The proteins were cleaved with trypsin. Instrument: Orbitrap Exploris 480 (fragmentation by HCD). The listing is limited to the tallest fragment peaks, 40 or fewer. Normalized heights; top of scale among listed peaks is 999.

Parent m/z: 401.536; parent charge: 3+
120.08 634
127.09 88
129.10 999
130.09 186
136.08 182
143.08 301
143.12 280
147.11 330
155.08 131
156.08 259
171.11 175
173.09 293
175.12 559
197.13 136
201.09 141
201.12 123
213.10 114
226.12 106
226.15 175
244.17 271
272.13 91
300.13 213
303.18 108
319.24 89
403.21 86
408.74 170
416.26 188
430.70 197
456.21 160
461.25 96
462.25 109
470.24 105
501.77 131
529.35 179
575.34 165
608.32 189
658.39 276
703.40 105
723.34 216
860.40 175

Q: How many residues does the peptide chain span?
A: A total of 10 residues.

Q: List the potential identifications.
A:
1. LTQHDFSQAR - 0.99

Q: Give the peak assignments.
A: 120.08 imm. F, 175.12 y1, 723.34 y6, 430.70 y7++, 608.32 y5, 860.40 y7, 197.13 b2-H2O, 462.25 b4-H2O, 461.25 y4

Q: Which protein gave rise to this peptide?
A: Jun-like transcription factor (SRP40, A0ABP0DKV3, Sporothrix epigloea), residues 93 to 102.

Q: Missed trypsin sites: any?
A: Zero.

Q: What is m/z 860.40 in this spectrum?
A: The ion at m/z 860.40 is y7, corresponding to the last 7 residues (HDFSQAR), charge 1+.